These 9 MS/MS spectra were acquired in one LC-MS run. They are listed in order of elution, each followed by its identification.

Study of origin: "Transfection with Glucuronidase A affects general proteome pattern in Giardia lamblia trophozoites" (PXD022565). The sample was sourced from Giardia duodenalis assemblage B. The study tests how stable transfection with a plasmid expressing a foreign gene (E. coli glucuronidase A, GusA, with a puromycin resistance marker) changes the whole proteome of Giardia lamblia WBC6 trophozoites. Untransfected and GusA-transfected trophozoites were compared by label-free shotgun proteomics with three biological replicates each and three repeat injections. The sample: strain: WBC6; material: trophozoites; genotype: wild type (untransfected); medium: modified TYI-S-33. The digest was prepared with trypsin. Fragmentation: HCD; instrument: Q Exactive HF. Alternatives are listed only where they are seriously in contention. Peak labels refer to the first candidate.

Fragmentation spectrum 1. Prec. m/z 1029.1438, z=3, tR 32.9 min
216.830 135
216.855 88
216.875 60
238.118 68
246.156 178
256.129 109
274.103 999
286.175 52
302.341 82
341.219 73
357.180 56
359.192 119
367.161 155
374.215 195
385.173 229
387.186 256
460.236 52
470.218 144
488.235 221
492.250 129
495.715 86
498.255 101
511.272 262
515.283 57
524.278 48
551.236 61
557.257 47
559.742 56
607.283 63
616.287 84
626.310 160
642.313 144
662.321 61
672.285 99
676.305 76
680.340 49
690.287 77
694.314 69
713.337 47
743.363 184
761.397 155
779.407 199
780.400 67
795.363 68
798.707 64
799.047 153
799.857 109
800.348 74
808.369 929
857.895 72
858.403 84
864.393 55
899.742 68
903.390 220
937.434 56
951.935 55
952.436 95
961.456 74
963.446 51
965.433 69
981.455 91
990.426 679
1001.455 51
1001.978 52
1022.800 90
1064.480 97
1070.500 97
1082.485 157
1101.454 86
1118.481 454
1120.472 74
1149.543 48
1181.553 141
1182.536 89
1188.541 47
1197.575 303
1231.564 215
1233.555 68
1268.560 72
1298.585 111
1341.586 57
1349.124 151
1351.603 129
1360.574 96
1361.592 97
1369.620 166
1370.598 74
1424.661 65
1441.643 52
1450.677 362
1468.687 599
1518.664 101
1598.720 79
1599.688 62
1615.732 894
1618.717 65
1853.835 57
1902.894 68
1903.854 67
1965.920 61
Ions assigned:
246.156 y2 +AR
374.215 y3 +Q
511.272 y4 +H
642.313 y5 +M
743.363 y6 +T
903.390 y7 +C[+57.0215]
990.426 y8 +S
495.715 y8^2+
1118.481 y9 +Q
559.742 y9^2+
1231.564 y10 +L
616.287 y10^2+
1518.664 y13 +GTE
1615.732 y14 +P
808.369 y14^2+
857.895 y15^2+ +V
1902.894 y17 +ST
951.935 y17^2+
1197.575 y22^2+
1298.585 y24^2+ +SD
1349.124 y25^2+ +T
274.103 b3 +SDA
387.186 b4 +L
488.235 b5 +T
690.287 b7 +SD
1082.485 b11
1181.553 b12 +V
1268.560 b13 +S
1369.620 b14 +T
1468.687 b15 +V
1965.920 b20
1101.454 y9-NH3
551.236 y9-NH3^2+
607.283 y10-H2O^2+
1598.720 y14-NH3
799.857 y14-NH3^2+
1188.541 y22-H2O^2+
470.218 b5-H2O
557.257 b6-H2O
672.285 b7-H2O
1064.480 b11-H2O
1351.603 b14-H2O
676.305 b14-H2O^2+
1450.677 b15-H2O
359.192 a4
460.236 a5
1022.800 precursor-NH3^3+
238.118 int. PAS-H2O
256.129 int. PAS
286.175 int. ALT
385.173 int. PGTE
498.255 int. PGTEL
626.310 int. PGTELQ
858.403 y15^2+ isotope
952.436 y17^2+ isotope
Rank 1: SDALTSDPASHVSTVPGTELQSC[+57.0215]TMHQAR picked at isotope +2 [0.99]
Modified residues: carbamidomethylation on C23
Bonds covered: 19 of 28
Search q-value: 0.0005

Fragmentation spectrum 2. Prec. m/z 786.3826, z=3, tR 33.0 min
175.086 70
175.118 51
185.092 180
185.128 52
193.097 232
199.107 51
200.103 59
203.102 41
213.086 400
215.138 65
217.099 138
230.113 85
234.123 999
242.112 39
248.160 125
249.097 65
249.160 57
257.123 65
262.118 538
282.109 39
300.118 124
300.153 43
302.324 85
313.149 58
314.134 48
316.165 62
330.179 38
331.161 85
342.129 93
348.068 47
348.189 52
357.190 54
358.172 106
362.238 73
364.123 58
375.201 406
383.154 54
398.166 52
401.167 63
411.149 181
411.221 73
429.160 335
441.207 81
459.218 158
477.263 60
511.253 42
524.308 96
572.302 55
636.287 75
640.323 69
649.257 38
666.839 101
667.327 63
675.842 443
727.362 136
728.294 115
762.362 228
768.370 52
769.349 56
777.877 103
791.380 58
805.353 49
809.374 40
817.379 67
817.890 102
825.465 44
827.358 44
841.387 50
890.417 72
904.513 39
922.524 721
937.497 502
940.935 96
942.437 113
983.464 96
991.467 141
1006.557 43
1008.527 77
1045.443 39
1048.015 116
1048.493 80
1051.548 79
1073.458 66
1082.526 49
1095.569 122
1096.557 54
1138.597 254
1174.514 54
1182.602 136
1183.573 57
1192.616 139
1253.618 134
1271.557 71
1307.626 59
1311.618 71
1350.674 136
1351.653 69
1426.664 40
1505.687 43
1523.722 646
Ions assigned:
362.238 y3 +SKK
477.263 y4 +D
640.323 y5 +Y
727.362 y6 +S
937.497 y8 +PL
1008.527 y9 +A
1095.569 y10 +S
1182.602 y11 +S
1311.618 y12 +E
1426.664 y13 +D
1523.722 y14 +P
762.362 y14^2+
890.417 y17^2+ +GAQ
940.935 y18^2+ +T
991.467 y19^2+ +T
1048.015 y20^2+ +I
262.118 b2 +NF
375.201 b3 +I
1505.687 y14-H2O
817.379 y15-H2O^2+
817.890 y15-NH3^2+
357.190 b3-H2O
358.172 b3-NH3
459.218 b4-NH3
234.123 a2
185.092 int. PD-CO
200.103 int. AQ
203.102 int. TT
213.086 int. PD
215.138 int. IT
230.113 int. TGA
257.123 int. GAQ
313.149 int. DSK-H2O
331.161 int. DSK
342.129 int. PDE
429.160 int. PDES
Rank 1: NFITTGAQPDESSAPLSYDSKK picked at isotope +1 [0.99]
Modified residues: none
Bonds covered: 15 of 21
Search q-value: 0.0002

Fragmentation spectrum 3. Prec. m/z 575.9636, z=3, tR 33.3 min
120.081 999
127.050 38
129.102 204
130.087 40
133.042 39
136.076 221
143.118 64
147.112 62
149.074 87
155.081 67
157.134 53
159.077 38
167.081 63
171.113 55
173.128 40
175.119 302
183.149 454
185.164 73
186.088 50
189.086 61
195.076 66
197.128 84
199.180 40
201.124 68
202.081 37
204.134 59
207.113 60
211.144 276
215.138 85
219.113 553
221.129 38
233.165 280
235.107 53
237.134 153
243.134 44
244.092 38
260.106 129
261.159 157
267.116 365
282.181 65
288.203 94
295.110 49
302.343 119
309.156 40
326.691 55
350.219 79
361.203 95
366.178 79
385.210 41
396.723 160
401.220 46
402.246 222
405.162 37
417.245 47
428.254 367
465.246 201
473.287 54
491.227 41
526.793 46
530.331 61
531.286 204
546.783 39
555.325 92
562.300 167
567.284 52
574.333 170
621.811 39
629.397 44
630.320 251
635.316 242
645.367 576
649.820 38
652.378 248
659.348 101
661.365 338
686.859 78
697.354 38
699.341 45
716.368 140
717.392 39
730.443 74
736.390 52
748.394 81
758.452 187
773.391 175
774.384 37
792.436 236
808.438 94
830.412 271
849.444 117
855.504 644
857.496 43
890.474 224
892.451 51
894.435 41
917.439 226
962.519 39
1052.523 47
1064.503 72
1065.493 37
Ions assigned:
175.119 y1 +R
288.203 y2 +I
402.246 y4 +GG
531.286 y5 +E
659.348 y6 +Q
716.368 y7 +G
773.391 y8 +G
830.412 y9 +G
917.439 y10 +S
1064.503 y11 +F
237.134 b2 +VH
350.219 b3 +L
465.246 b4 +D
562.300 b5 +P
661.365 b6 +V
808.438 b7 +F
699.341 y7-NH3
621.811 y13-H2O^2+
202.081 int. SGG
244.092 int. EGG
366.178 int. HLD
120.081 immonium F
Rank 1: VHLDPVFSGGGQEGGIR picked at isotope +1 [0.99]
Modified residues: none
Bonds covered: 14 of 16
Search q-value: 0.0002

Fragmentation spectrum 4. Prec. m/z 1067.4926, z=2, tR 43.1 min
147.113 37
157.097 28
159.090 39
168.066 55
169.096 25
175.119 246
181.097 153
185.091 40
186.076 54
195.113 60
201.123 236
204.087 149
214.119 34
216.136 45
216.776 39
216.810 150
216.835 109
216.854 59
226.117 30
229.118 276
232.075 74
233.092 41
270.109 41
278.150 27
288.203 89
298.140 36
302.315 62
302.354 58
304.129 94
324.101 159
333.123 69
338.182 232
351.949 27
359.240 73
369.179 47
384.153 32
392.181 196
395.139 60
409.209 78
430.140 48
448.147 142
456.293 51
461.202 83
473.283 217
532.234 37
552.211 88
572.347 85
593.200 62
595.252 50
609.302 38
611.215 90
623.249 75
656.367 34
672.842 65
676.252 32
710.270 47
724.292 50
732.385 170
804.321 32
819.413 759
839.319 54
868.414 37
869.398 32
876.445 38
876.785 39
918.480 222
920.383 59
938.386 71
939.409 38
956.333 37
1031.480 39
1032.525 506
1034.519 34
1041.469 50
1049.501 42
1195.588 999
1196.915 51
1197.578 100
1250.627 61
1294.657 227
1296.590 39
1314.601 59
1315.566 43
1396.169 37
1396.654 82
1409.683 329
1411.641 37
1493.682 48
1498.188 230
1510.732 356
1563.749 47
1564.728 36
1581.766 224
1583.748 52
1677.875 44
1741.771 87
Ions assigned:
175.119 y1 +R
288.203 y2 +L
359.240 y3 +A
473.283 y4 +N
572.347 y5 +V
732.385 y6 +C[+57.0215]
819.413 y7 +S
918.480 y8 +V
1032.525 y9 +N
1195.588 y10 +Y
1294.657 y11 +V
1409.683 y12 +D
1510.732 y13 +T
1581.766 y14 +A
229.118 b2 +DI
392.181 b3 +Y
552.211 b4 +C[+57.0215]
623.249 b5 +A
724.292 b6 +T
839.319 b7 +D
938.386 b8 +V
1563.749 y14-H2O
1564.728 y14-NH3
920.383 b8-H2O
201.123 a2
595.252 a5
214.119 int. NV
232.075 int. C[+57.0215]A
324.101 int. YC[+57.0215]
333.123 int. C[+57.0215]AT
395.139 int. YC[+57.0215]A
448.147 int. C[+57.0215]ATD
Rank 1: DIYC[+57.0215]ATDVYNVSC[+57.0215]VNALR picked at isotope +1 [0.99]
Modified residues: carbamidomethylation on C4 and carbamidomethylation on C13
Bonds covered: 16 of 17
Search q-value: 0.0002

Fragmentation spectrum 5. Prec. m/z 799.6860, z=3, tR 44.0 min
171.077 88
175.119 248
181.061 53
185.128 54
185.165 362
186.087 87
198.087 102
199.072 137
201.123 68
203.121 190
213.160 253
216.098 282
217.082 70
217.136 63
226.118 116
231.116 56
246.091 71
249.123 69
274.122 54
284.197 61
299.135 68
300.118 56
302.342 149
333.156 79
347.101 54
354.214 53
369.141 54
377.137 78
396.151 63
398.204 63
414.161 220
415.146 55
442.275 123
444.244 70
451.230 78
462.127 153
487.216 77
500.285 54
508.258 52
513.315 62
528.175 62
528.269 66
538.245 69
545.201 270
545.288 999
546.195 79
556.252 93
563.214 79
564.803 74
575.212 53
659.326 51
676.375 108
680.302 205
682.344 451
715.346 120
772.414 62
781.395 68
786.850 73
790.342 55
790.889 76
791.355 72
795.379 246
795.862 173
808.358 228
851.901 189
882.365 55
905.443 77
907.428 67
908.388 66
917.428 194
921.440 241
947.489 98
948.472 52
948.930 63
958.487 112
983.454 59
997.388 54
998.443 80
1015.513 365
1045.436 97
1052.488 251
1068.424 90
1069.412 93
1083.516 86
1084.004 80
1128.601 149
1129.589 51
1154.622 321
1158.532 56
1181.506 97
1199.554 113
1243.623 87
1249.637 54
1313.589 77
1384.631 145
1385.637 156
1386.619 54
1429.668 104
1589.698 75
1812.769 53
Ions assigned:
175.119 y1 +R
545.288 y4 +PC[+57.0215]I
682.344 y5 +H
958.487 y7 +YL
1015.513 y8 +G
508.258 y8^2+
1128.601 y9 +L
564.803 y9^2+
1243.623 y10 +D
1429.668 y12 +GE
715.346 y12^2+
1589.698 y13 +C[+57.0215]
851.901 y14^2+ +I
917.428 y15^2+ +M
217.082 b2 +ES
563.214 b5 +TNM
528.269 y4-NH3
786.850 y13-NH3^2+
199.072 b2-H2O
300.118 b3-H2O
414.161 b4-H2O
415.146 b4-NH3
545.201 b5-H2O
546.195 b5-NH3
347.101 int. C[+57.0215]GE
462.127 int. C[+57.0215]GED
Rank 1: ESTNMMIC[+57.0215]GEDLGYLHPC[+57.0215]IR picked at isotope +1 [0.99]
Modified residues: carbamidomethylation on C8 and carbamidomethylation on C18
Bonds covered: 12 of 19
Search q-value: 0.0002

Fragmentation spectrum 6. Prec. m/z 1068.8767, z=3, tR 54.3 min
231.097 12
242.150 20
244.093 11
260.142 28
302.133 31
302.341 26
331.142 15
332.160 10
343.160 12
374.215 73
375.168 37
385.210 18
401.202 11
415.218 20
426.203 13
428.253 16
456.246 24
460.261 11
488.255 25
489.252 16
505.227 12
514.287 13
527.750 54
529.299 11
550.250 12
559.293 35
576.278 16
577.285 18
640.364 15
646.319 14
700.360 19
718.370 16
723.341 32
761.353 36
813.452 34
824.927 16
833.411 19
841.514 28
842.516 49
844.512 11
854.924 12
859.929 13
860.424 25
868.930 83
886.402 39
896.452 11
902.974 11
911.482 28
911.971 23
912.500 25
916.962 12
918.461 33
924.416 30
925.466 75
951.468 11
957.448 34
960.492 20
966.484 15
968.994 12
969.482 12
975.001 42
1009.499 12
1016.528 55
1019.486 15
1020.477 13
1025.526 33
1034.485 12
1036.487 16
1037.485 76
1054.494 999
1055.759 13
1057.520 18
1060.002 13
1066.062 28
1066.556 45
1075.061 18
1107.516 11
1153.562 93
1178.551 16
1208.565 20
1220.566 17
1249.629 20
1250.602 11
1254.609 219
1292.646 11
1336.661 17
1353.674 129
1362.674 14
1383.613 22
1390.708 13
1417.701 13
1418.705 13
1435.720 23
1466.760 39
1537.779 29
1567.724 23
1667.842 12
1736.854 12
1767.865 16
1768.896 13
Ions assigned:
374.215 y3 +AQR
576.278 y5 +SD
723.341 y6 +F
886.402 y7 +Y
957.448 y8 +A
1054.494 y9 +P
527.750 y9^2+
1153.562 y10 +V
577.285 y10^2+
1254.609 y11 +T
1353.674 y12 +V
1466.760 y13 +I
1537.779 y14 +A
1767.865 y16 +TE
260.142 b2 +MK
375.168 b3 +D
488.255 b4 +I
559.293 b5 +A
646.319 b6 +S
761.353 b7 +D
924.416 b8 +Y
1037.485 b9 +L
1208.565 b11 +GN
1336.661 b12 +K
1435.720 b13 +V
718.370 b13^2+
833.411 b15^2+ +TE
1736.854 b16 +A
868.930 b16^2+
925.466 b17^2+ +I
975.001 b18^2+ +V
1025.526 b19^2+ +T
1075.061 b20^2+ +V
1036.487 y9-H2O
824.927 y15-H2O^2+
1019.486 b9-H2O
1020.477 b9-NH3
1417.701 b13-H2O
1418.705 b13-NH3
859.929 b16-H2O^2+
860.424 b16-NH3^2+
916.962 b17-NH3^2+
966.484 b18-NH3^2+
1016.528 b19-H2O^2+
1066.062 b20-H2O^2+
1066.556 b20-NH3^2+
460.261 a4
1009.499 a9
231.097 int. TE
302.133 int. TEA
332.160 int. PAY
401.202 int. VTEA
415.218 int. TEAI
428.253 int. KDIA
Rank 1: MKDIASDYLGNKVTEAIVTVPAYFSDAQR picked at isotope +2 [0.99]
Modified residues: none
Bonds covered: 22 of 28
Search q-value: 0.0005
Protein: Cytosolic HSP70 (QR46_4664, A0A132NNL3)

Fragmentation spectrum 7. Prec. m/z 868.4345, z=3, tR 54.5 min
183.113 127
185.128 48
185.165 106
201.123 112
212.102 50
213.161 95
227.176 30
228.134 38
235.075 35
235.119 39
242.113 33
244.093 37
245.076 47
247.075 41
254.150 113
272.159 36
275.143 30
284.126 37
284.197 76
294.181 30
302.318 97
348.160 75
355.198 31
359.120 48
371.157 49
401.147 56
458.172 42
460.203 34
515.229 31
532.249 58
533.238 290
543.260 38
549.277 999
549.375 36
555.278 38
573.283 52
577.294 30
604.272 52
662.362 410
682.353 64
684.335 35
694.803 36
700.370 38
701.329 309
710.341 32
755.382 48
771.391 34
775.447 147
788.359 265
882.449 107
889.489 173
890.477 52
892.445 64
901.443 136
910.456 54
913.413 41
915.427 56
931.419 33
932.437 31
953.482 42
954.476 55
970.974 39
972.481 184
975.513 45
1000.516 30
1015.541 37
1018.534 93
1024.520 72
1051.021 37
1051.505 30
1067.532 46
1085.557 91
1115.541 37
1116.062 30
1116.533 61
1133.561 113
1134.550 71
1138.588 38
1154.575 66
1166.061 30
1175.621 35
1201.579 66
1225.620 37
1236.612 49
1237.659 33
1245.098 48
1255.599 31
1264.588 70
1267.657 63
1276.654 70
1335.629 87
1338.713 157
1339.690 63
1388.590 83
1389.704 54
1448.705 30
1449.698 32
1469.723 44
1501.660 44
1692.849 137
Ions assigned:
549.277 y4
275.143 y4^2+
662.362 y5 +L
775.447 y6 +L
889.489 y7 +N
1018.534 y8 +E
1133.561 y9 +D
1264.588 y10 +M
1335.629 y11 +A
1448.705 y12 +L
1692.849 y14 +PF
1051.021 y18^2+
1115.541 y19^2+ +E
1166.061 y20^2+ +T
1201.579 y21^2+ +A
1245.098 y22^2+ +S
201.123 b2 +LS
272.159 b3 +A
573.283 b6 +TEA
910.456 b9 +LSH
1154.575 b11 +PF
1267.657 b12 +L
1338.713 b13 +A
1469.723 b14 +M
970.974 b18^2+
532.249 y4-NH3
1000.516 y8-H2O
1116.533 y9-NH3
1236.612 y22-NH3^2+
183.113 b2-H2O
254.150 b3-H2O
355.198 b4-H2O
555.278 b6-H2O
755.382 b8-H2O
892.445 b9-H2O
1067.532 b20-NH3^2+
185.128 int. AL
212.102 int. PN
227.176 int. LL
228.134 int. NL
235.119 int. HP
244.093 int. EN
245.076 int. DE
247.075 int. MD
359.120 int. DEN
1449.698 y12 isotope
Rank 1: LSATEALSHPFLAMDENLLPNYR picked at isotope +1 [0.99]
Modified residues: none
Bonds covered: 16 of 22
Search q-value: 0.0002
Protein: non-specific serine/threonine protein kinase (QR46_0180, A0A132P1K1)

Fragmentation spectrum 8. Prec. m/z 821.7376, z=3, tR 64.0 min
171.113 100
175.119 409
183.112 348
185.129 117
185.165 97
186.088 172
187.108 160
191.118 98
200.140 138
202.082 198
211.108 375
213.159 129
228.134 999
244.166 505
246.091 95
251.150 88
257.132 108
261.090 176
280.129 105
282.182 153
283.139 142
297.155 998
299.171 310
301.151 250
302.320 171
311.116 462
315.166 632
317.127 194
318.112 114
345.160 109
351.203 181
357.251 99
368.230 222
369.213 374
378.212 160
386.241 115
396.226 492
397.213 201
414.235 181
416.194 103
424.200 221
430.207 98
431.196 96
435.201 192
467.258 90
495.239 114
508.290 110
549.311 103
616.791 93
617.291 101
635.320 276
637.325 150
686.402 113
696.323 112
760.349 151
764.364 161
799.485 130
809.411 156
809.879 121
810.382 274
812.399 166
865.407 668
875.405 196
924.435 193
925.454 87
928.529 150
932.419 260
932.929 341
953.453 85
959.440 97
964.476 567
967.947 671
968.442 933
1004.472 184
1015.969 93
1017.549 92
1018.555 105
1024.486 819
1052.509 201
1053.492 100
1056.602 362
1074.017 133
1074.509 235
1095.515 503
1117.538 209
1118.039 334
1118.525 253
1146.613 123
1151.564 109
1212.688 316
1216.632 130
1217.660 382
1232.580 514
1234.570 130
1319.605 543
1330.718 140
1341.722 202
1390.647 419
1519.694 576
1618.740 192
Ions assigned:
175.119 y1 +R
435.201 y3 +ME
635.320 y5 +SI
764.364 y6 +E
865.407 y7 +T
964.476 y8 +V
1095.515 y9 +M
1232.580 y10 +H
616.791 y10^2+
1319.605 y11 +S
1390.647 y12 +A
1519.694 y13 +E
760.349 y13^2+
1618.740 y14 +V
809.879 y14^2+
875.405 y15^2+ +M
932.419 y16^2+ +N
967.947 y17^2+ +A
1024.486 y18^2+ +I
1074.017 y19^2+ +V
1117.538 y20^2+ +S
228.134 b2 +LN
315.166 b3 +S
414.235 b4 +V
424.200 y7-H2O^2+
959.440 y17-NH3^2+
1015.969 y18-NH3^2+
211.108 b2-NH3
297.155 b3-H2O
396.226 b4-H2O
397.213 b4-NH3
200.140 a2
386.241 a4
185.129 int. IA
185.165 int. VI-CO
186.088 int. AN
187.108 int. SV
202.082 int. NS
213.159 int. VI
246.091 int. NM
261.090 int. ME
283.139 int. NSV-H2O
299.171 int. IAN
301.151 int. NSV
317.127 int. ANM
345.160 int. NMV
416.194 int. ANMV
431.196 int. MVEA
617.291 y10^2+ isotope
810.382 y14^2+ isotope
968.442 y17^2+ isotope
1118.039 y20^2+ isotope
Rank 1: LNSVIANMVEASHMVTESIMER picked at isotope +2 [0.99]
Modified residues: none
Bonds covered: 18 of 21
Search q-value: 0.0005
Protein: Kinesin-like protein (QR46_1962, A0A132NVG1)

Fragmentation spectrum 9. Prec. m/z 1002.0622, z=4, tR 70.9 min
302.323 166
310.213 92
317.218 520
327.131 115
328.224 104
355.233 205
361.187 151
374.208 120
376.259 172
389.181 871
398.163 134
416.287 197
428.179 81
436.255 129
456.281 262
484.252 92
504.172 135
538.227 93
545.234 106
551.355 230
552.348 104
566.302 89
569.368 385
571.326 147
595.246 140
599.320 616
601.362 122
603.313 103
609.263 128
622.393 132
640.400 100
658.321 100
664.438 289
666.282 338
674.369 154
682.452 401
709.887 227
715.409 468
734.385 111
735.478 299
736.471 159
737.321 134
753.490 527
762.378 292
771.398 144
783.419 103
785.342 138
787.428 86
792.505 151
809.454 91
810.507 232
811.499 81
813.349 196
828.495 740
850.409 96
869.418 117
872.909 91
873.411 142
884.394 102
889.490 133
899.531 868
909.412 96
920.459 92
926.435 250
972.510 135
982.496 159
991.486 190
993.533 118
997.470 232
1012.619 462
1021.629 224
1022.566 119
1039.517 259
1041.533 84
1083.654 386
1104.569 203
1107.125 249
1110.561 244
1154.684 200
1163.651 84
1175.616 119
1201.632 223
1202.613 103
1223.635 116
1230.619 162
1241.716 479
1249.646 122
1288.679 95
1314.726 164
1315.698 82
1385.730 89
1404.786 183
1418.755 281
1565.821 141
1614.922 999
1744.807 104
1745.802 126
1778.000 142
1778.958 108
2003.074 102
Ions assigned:
317.218 y3 +AVK
416.287 y4 +V
601.362 y6 +NA
715.409 y7 +N
828.495 y8 +L
899.531 y9 +A
1012.619 y10 +I
1083.654 y11 +A
1154.684 y12 +A
1241.716 y13 +S
1404.786 y14 +Y
1614.922 y16 +PL
1778.000 y17 +Y
889.490 y17^2+
2003.074 y19 +PQ
1107.125 y21^2+ +PI
1163.651 y22^2+ +L
328.224 b3 +TIL
456.281 b4 +Q
569.368 b5 +L
682.452 b6 +L
753.490 b7 +A
810.507 b8 +G
1418.755 b15
1565.821 b16 +F
993.533 y19-NH3^2+
310.213 b3-H2O
551.355 b5-H2O
552.348 b5-NH3
664.438 b6-H2O
735.478 b7-H2O
736.471 b7-NH3
792.505 b8-H2O
327.131 int. PGDG
355.233 int. ILQ
374.208 int. YPL
389.181 int. PQY
436.255 int. PIPQ
538.227 int. PNPGDG
545.234 int. PGDGAF
599.320 int. PIPQY
603.313 int. PLYSAA
762.378 int. PQYPLY
Rank 1: TILQLLAGPNPGDGAFLLPIPQYPLYSAAIALNNAVAVK picked at isotope +1 [0.99]
Modified residues: none
Bonds covered: 24 of 38
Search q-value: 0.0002